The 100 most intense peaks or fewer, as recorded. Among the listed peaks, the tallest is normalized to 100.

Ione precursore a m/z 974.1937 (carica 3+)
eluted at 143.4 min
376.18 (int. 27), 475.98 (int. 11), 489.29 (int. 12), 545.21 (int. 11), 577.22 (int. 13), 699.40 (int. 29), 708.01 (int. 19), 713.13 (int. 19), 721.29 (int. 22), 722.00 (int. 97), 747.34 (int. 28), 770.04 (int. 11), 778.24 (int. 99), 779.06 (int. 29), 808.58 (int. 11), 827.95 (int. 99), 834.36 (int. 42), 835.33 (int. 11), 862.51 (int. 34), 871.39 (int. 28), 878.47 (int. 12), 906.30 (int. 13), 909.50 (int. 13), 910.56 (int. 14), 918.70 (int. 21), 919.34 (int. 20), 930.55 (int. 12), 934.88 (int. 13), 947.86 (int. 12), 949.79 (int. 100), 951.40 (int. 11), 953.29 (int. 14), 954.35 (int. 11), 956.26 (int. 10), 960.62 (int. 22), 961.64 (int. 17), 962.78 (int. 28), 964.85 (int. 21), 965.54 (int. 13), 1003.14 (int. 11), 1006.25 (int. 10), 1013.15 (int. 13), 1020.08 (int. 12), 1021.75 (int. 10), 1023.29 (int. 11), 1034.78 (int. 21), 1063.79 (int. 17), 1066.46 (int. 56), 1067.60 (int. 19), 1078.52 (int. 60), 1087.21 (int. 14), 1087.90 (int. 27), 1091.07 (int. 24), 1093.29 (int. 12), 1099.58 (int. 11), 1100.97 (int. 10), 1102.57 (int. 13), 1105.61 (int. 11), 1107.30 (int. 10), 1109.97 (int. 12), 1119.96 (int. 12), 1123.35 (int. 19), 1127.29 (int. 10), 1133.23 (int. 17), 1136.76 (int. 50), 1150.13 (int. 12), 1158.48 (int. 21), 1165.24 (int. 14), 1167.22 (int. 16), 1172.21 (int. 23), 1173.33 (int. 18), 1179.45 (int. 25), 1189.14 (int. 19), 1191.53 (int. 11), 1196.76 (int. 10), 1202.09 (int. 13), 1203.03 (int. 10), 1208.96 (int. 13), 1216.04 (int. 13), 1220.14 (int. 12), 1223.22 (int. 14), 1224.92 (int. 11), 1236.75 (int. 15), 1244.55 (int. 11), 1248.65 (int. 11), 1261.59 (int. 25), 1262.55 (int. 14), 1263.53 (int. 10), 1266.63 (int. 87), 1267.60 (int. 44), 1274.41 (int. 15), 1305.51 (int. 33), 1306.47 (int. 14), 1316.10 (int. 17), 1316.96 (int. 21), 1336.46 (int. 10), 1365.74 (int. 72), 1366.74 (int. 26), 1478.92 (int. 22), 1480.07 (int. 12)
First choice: (+229.16)-LTTPTYGDLNHLVSLTMSGITTSLR
Certainty: 99%
Molecular formula: C125[13C]4H215N32[15N]O41S; Monoisotopic mass: 2919.5578 Da; Residues whose order the peaks leave open: L1-T3, P4-D8, G19-I20, T22-R25
Identified fragments: b12++ (778.24), b13++ (827.95), b11++ (722.00), y12 (1266.63), y13 (1365.74), b8 (1078.52), y10 (1066.46), y12 isotope (1267.60), y8 (834.36), b14-H2O++ (862.51), b10 (1305.51), y7 (747.34), b14++ (871.39), y13 isotope (1366.74), y10 isotope (1067.60), b10 isotope (1306.47), b21++ (1223.22), y5 (577.22), y9 (965.54), a6 (878.47), y15++ (808.58), b3 (545.21), y8 isotope (835.33), b9 (1191.53)

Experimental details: Species sampled: Mus musculus. Sample details: material: liver; strain: Collaborative Cross inbred strains (mixed); mixed: 10 Collaborative Cross mice of both sexes plus pooled reference channel. Digested with trypsin. These are CID spectra acquired on Orbitrap Fusion Lumos. The fragment scans are low resolution (about ±0.5 m/z).